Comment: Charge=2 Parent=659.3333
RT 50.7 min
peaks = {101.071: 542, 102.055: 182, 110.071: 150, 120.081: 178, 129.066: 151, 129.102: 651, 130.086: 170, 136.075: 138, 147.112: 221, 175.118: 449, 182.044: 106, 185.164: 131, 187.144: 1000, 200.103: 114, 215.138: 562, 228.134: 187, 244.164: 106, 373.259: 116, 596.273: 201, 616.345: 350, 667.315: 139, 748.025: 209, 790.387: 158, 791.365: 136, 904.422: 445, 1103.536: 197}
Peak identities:
175.118 y1
373.259 y3
616.345 y6
790.387 y7
904.422 y8
1103.536 y10
215.138 b2
187.144 a2
129.066 GA internal
200.103 AQ internal
101.071 immonium Q
Interpretation: TLAQNC(+71.04)GADVVR, probability 0.90
Mods: propionamide on C6
Elemental formula: C53H92N18O19S
Theoretical neutral mass: 1316.6507 Da
Mass error: +1.0 ppm
Bonds covered: 6 of 11
Precursor neutral mass: 1316.652 Da

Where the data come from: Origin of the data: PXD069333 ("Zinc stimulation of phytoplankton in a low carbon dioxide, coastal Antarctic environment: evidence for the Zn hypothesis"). The sample: organism: marine phytoplankton community (marine metagenome); material: seawater particulate biomass on GFF filter; setting: coastal Antarctic surface ocean, shipboard incubation; treatment: iron. The proteins underwent trypsin digestion. MS/MS acquired on Orbitrap Fusion.